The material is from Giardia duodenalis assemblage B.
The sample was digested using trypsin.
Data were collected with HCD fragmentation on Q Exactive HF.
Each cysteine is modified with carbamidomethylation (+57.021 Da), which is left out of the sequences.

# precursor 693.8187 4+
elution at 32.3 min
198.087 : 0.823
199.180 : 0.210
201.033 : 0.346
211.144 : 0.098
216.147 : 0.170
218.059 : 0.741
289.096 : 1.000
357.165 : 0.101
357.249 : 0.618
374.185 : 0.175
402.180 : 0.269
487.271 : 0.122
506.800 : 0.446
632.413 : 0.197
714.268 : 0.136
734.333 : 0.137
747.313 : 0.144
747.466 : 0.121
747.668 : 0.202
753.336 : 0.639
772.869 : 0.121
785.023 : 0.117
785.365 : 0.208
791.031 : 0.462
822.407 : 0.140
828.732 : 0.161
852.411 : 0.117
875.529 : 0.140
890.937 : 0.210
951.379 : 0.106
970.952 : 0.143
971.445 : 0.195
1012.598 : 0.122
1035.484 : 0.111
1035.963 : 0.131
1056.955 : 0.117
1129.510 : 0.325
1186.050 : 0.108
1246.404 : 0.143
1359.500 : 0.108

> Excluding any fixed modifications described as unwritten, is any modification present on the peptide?
The answer is no.

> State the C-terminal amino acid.
K = lysine.

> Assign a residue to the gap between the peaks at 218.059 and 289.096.
For a gap of 71.037, the match is alanine (A), with residue mass 71.037.

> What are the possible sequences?
1) GCALLGMECHVCCPDHKDFKPIK, probability 0.99

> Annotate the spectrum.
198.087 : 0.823 n/a
199.180 : 0.210 n/a
201.033 : 0.346 n/a
211.144 : 0.098 internal PI
216.147 : 0.170 n/a
218.059 : 0.741 b2
289.096 : 1.000 b3
357.165 : 0.101 n/a
357.249 : 0.618 y3
374.185 : 0.175 a4
402.180 : 0.269 b4
487.271 : 0.122 n/a
506.800 : 0.446 y8++
632.413 : 0.197 y5
714.268 : 0.136 n/a
734.333 : 0.137 y17+++
747.313 : 0.144 n/a
747.466 : 0.121 n/a
747.668 : 0.202 n/a
753.336 : 0.639 y18+++
772.869 : 0.121 y12++
785.023 : 0.117 n/a
785.365 : 0.208 n/a
791.031 : 0.462 y19+++
822.407 : 0.140 y13++
828.732 : 0.161 y20+++
852.411 : 0.117 y21+++
875.529 : 0.140 y7
890.937 : 0.210 y14++
951.379 : 0.106 n/a
970.952 : 0.143 y15++
971.445 : 0.195 y15++ iso1
1012.598 : 0.122 y8
1035.484 : 0.111 y16++
1035.963 : 0.131 n/a
1056.955 : 0.117 n/a
1129.510 : 0.325 y18++
1186.050 : 0.108 y19++
1246.404 : 0.143 n/a
1359.500 : 0.108 n/a